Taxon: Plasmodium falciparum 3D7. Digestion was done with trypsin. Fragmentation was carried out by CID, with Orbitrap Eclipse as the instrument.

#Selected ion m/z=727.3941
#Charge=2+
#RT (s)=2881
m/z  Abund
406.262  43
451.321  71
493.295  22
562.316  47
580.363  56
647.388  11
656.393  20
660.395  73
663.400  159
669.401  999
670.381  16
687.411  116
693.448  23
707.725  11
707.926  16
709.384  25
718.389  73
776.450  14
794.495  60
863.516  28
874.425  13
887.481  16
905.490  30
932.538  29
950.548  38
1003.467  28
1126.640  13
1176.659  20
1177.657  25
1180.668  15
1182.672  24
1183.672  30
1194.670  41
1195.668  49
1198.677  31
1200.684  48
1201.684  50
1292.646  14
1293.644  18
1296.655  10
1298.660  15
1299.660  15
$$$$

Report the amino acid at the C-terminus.
Lysine [K].

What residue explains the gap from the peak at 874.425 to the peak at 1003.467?
It works out to 129.042, which fits glutamate (E) (residue mass 129.043).

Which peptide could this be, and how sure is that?
1. [TMTpro]-TSS[Phospho]TIEK[TMTpro]: 98%

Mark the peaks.
406.262,b1
451.321,y1
493.295,b2
562.316,b3-H3PO4
580.363,y2
693.448,y3
718.389,prec-H2O^2
776.450,b5-H3PO4
794.495,y4
863.516,y5-H3PO4
874.425,b5
905.490,b6-H3PO4
950.548,y6-H3PO4
1003.467,b6

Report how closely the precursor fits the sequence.
The calculated value is m/z 727.3934, and the resulting error is +1.0 ppm.

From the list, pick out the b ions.
b1, b2, b5 and b6.

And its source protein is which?
J domain-containing protein (PF3D7_1142100, Q8IHU4), residues 312 to 318.